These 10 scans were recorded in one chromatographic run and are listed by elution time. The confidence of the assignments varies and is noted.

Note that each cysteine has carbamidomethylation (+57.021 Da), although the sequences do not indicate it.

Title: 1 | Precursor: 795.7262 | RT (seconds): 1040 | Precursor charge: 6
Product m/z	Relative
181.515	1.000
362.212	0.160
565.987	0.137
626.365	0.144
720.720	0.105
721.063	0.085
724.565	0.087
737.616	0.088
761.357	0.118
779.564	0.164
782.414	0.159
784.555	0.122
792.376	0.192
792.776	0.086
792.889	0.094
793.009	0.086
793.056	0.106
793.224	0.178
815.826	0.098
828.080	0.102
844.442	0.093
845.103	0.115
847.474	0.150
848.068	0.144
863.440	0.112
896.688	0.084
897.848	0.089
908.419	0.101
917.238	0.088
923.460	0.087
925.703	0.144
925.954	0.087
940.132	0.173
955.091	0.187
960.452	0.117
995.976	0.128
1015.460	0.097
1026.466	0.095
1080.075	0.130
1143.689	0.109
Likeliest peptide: no peptide assigned

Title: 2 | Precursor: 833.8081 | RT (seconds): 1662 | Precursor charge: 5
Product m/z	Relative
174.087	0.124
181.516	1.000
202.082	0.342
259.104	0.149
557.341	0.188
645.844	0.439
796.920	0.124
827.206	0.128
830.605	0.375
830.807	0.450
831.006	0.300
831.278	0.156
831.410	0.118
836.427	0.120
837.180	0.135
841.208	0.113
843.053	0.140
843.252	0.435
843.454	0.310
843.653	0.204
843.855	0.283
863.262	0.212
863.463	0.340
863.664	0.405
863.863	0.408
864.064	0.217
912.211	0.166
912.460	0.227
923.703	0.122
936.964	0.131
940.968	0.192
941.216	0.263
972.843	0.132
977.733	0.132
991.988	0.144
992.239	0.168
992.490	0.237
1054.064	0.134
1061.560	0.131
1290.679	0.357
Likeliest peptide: NSGFDSNTCPAVLTHSTFKAGLYSYGVPIEEQHPITAR
ID confidence: toss-up, 60%
Competing matches: other (toss-up, 40%)
Identified fragments: 174.087 -> a2 | 202.082 -> b2 | 259.104 -> b3 | 557.341 -> y5 | 645.844 -> y11++ | 1061.560 -> y29+++ | 1290.679 -> y11

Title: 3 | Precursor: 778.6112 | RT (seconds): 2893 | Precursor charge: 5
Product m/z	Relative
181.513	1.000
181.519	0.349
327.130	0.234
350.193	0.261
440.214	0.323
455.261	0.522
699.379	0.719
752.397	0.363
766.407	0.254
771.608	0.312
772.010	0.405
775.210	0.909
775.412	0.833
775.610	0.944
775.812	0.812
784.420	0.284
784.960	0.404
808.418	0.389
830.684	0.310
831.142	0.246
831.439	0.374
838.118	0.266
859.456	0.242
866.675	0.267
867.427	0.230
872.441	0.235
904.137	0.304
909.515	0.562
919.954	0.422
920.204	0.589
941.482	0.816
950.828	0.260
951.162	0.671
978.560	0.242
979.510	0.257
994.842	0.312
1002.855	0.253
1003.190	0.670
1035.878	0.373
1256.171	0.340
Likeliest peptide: QNTLLDVVAINDSGGVKQASHLLKYDSTLGTFAADVK
ID confidence: toss-up, 60%
Competing matches: other (toss-up, 40%)
Identified fragments: 327.130 -> b3-NH3 | 440.214 -> b4-NH3 | 766.407 -> b7-H2O | 775.210 -> parent-NH3^5 | 775.412 -> parent-NH3^5 iso1 | 775.610 -> parent-NH3^5 iso2 | 775.812 -> parent-NH3^5 iso3 | 784.420 -> b7 | 808.418 -> y8 | 941.482 -> y27+++ | 1002.855 -> y29+++ | 1003.190 -> y29+++ iso1 | 1035.878 -> y30+++

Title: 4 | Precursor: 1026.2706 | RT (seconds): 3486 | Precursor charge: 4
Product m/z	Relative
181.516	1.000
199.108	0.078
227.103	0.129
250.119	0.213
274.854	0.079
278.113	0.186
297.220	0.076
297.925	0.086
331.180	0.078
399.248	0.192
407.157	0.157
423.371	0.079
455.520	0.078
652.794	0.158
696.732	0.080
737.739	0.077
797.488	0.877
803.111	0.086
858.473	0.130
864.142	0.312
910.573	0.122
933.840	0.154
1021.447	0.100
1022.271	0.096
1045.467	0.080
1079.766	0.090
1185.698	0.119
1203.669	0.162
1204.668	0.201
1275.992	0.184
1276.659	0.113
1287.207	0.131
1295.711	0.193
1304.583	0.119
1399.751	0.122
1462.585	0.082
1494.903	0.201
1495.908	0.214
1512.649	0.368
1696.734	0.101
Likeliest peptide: no peptide assigned

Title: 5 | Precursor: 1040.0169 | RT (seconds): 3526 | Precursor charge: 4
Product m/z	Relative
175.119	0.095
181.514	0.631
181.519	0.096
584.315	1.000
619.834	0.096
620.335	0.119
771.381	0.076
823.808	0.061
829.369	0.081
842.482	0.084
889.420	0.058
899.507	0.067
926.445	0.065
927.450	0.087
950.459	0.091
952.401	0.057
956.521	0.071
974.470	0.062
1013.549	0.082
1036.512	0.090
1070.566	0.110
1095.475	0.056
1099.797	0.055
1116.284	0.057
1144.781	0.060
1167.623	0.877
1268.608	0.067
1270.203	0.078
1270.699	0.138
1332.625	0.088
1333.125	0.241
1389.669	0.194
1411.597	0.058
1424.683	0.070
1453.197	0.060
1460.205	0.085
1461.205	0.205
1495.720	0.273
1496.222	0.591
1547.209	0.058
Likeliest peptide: WDASRPAMADNLVLLTAAEADAHDELAAAPGGGGGGGGALAALR
ID confidence: very likely, 90%
Identified fragments: 175.119 -> y1 | 584.315 -> y15++ | 619.834 -> y16++ | 620.335 -> y16++ iso1 | 842.482 -> y10 | 899.507 -> y11 | 926.445 -> b26+++ | 956.521 -> y12 | 1013.549 -> y13 | 1070.566 -> y14 | 1167.623 -> y15 | 1332.625 -> b25++ | 1333.125 -> b25++ iso1 | 1424.683 -> b27++ | 1460.205 -> b28++ | 1495.720 -> b29++ | 1496.222 -> b29++ iso1

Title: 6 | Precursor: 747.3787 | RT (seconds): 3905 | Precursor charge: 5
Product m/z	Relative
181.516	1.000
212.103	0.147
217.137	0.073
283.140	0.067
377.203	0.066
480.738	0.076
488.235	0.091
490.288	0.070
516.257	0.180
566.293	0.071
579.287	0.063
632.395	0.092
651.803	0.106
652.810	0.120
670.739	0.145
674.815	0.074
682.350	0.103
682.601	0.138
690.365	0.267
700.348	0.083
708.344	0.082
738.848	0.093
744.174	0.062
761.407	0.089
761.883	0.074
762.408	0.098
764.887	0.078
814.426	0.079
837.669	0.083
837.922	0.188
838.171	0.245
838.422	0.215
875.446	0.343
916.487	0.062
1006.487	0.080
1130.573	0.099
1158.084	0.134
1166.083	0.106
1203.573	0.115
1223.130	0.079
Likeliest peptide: unknown

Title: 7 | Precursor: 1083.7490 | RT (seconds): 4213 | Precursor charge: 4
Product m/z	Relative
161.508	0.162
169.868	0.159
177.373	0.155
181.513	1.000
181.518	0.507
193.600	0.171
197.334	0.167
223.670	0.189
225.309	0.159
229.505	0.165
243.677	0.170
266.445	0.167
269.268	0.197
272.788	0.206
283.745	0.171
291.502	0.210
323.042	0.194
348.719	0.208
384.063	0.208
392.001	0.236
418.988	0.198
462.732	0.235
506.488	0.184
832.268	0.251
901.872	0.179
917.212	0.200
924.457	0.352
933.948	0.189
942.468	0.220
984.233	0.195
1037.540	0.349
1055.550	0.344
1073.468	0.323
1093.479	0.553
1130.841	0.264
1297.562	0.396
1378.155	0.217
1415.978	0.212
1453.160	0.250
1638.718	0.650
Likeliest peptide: no peptide assigned

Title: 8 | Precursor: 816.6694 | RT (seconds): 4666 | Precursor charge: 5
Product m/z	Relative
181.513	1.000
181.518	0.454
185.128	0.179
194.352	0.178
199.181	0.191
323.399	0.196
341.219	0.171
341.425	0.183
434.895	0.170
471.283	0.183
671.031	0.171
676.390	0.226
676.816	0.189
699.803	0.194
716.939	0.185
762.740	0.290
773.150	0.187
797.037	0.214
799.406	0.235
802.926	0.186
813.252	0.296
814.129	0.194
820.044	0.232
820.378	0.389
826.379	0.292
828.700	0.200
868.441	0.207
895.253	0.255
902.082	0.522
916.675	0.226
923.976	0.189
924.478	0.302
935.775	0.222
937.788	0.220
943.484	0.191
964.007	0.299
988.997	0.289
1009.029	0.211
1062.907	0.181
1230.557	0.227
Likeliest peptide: unidentified

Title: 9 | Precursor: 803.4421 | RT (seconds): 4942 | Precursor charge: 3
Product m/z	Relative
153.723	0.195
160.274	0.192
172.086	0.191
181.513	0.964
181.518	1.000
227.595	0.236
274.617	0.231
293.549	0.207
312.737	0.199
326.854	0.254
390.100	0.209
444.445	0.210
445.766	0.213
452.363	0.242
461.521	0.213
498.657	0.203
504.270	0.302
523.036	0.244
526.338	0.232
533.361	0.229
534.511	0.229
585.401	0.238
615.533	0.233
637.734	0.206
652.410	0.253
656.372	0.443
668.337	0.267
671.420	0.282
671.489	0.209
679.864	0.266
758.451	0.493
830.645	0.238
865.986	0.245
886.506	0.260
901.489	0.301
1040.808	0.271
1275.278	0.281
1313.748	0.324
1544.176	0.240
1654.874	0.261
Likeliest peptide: unknown

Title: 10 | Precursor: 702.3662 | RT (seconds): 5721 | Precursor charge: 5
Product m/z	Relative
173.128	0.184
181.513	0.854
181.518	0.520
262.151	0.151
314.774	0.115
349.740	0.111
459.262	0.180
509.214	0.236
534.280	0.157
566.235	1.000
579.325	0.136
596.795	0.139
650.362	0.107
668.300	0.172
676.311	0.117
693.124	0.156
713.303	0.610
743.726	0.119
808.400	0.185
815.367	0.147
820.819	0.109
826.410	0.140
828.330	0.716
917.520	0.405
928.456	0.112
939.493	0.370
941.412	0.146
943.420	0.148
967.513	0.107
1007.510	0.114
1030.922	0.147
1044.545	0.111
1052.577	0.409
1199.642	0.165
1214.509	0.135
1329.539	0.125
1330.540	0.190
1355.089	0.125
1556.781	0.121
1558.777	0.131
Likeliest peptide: TAFLHM(+15.99)PSLQTLLMVAGGELSFTEPGLAAVFSR
ID confidence: long shot, 35%
Competing matches: TAFLHMPSLQTLLM(+15.99)VAGGELSFTEPGLAAVFSR (long shot, 20%); other (toss-up, 45%)
The doubt is over which residue is modified.
Identified fragments (best match): 262.151 -> y2 | 459.262 -> y9++ | 579.325 -> y5 | 650.362 -> y6 | 917.520 -> y9 | 1007.510 -> b19++

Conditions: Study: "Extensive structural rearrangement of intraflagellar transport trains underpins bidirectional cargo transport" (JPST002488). In terms of species, the sample is from Chlamydomonas reinhardtii. Experimental condition: strain: CC-4422 (dhc1b-3, mt+); genotype: dhc1b-3 temperature-sensitive dynein-2 heavy chain mutant; material: cilia; treatment: 34 °C for 10 hours, in situ DSSO cross-linking; medium: Tris-acetate-phosphate (TAP); extract: DSSO cross-linked peptides, size exclusion chromatography fraction; fraction: SEC B2. The protease used was trypsin. The instrument used was Orbitrap Eclipse.